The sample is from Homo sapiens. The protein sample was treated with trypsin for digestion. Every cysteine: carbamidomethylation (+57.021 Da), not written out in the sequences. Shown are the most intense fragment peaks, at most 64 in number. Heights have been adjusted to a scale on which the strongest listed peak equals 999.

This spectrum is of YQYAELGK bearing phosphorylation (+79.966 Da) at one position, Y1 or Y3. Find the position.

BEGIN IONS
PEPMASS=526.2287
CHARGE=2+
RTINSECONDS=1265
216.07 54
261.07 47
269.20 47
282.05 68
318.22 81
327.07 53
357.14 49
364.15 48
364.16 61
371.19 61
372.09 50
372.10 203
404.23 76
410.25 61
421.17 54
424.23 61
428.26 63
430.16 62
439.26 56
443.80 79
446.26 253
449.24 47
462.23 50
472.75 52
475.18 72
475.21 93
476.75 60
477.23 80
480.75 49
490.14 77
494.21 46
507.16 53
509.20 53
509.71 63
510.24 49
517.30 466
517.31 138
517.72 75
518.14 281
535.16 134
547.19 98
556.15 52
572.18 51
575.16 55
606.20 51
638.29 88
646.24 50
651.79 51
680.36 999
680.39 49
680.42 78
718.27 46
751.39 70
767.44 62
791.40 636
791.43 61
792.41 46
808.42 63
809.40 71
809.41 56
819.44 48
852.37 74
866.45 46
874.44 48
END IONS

Modification site Y1, peptide Y(ph)QYAELGK. Take b2 at 372.10, y6 at 680.36 and y7 at 808.42: this evidence fits Y1 and not Y3.

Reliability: 0.99
Fragment assignments: 446.26 = y4; 517.30 = y5; 680.36 = y6; 808.42 = y7; 372.10 = b2; 535.16 = b3; 606.20 = b4; 428.26 = y4-18; 791.40 = y7-17; 518.14 = b3-17; 507.16 = a3; 517.72 = precursor-17^2; 364.15 = int(YAE); 371.19 = int(AELG)